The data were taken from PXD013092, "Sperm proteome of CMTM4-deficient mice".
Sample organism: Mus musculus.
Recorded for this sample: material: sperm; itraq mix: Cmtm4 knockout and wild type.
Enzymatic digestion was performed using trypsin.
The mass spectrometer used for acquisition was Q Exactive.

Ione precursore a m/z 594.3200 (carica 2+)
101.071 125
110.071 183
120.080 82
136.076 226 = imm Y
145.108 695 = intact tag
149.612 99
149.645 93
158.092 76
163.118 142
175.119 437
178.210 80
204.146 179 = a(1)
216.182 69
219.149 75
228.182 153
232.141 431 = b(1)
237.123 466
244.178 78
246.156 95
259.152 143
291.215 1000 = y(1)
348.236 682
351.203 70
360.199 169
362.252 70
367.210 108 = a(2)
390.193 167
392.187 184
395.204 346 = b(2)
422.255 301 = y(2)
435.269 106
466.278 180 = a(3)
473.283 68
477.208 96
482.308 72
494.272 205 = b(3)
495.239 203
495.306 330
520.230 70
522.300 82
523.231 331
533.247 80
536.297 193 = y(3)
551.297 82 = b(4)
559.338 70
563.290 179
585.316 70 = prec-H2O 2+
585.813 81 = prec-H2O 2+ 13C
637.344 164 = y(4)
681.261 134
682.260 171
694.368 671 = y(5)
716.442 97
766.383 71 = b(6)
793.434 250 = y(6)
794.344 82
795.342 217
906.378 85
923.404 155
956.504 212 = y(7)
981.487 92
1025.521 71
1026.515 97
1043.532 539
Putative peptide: [+144.1021]-SYVGTNMK[+144.1021] (prob. 99%)
Calculated mass: 1186.6260 Da; Mass error: -0.4 ppm; Backbone bonds with an ion: 7 of 7; Precursor neutral mass: 1186.625 Da; Order not fixed by the main ion series: none